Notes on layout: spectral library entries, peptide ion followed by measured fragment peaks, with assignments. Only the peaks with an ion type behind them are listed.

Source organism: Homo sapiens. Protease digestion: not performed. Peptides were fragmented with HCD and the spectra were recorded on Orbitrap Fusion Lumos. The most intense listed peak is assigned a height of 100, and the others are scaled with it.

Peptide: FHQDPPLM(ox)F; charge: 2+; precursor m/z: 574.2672
110.0716 7 immonium H
120.0810 24 immonium F
166.0863 19 y1
249.1235 32 y2-64
257.1396 7 a2
285.1347 39 b2
295.1109 7 y2-18
308.1969 7 internal PPL
313.1219 48 y2
313.1404 10 b5(2+)
358.1796 4 internal PLM(ox)
361.6665 53 b6(2+)
381.1520 10 internal HQD
413.1930 14 b3
418.2088 11 b7(2+)
455.2338 9 internal PPLM(ox)
459.2613 3 y4-64
491.7287 20 b8(2+)
510.2081 6 b4-18
523.2590 6 y4
528.2206 62 b4
542.2646 11 prec-64(2+)
556.3171 21 y5-64
607.2593 6 b5-18
620.3111 20 y5
625.2731 45 b5
722.3268 7 b6
799.3975 4 y7-64
807.4167 12 a7
817.4006 5 b7-18
818.3898 5 b7-17
835.4107 100 b7
918.4450 6 b8-64
982.4451 11 b8
Probability correct: 99%

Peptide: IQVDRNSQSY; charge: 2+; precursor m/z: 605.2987
136.0759 12 immonium Y
182.0814 20 y1
214.1551 4 a2
216.0980 3 internal SQ
225.1233 13 b2-17
242.1502 46 b2
269.1132 22 y2
341.2183 3 b3
379.1613 3 y3-18
471.2460 4 b8(2+)
514.7617 4 b9(2+)
539.7512 7 y9-18(2+)
596.2933 4 prec-18(2+)
596.7875 2 prec-17(2+)
726.3909 5 b6
754.3490 8 y6
785.4290 3 a7
795.4117 3 b7-18
813.4224 8 b7
852.3481 5 y7-17
869.3749 27 y7
913.4901 5 a8
941.4824 26 b8
950.4345 5 y8-18
951.4204 12 y8-17
968.4440 100 y8
1000.5229 4 a9
1028.5099 8 b9
1079.4781 14 y9-17
1096.4991 17 y9
Probability correct: 99%

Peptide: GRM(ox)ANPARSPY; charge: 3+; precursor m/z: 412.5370
136.0757 50 immonium Y
181.0860 7 b3(2+)
197.1031 7 b2-17
214.1299 5 b2
265.1165 5 b5-17(2+)
279.1336 10 y2
325.1987 6 internal PAR
345.6820 45 y6(2+)
361.1667 14 b3
404.2081 8 a4
432.2026 59 b4
470.7241 6 b9-17(2+)
482.2467 23 b5-64
522.2658 17 y4
529.2200 10 b5-17
546.2445 18 b5
593.3057 34 y5
690.3572 100 y6
Probability correct: 99%

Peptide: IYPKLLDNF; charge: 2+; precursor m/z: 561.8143
120.0809 37 immonium F
136.0758 54 immonium Y
166.0863 16 y1
201.1231 6 internal LD-28
226.1552 11 internal PK
227.1751 2 internal LL
229.1183 4 internal LD
230.0766 2 internal DN
249.1598 88 a2
263.1025 2 y2-17
277.1547 15 b2
280.1289 2 y2
339.2388 9 internal PKL
395.1560 2 y3
415.2253 3 y7-17(2+)
423.7395 15 y7(2+)
452.3223 9 internal PKLL
496.7582 2 y8-17(2+)
508.2395 2 y4
567.3509 21 internal PKLLD
604.3027 2 y5-17
615.3904 2 b5
621.3232 5 y5
681.3922 14 internal PKLLDN
728.4702 3 b6
749.4215 5 y6
828.4592 7 y7-18
829.4478 16 y7-17
846.4725 100 y7
957.5439 2 b8
1009.5341 5 y8
Probability correct: 99%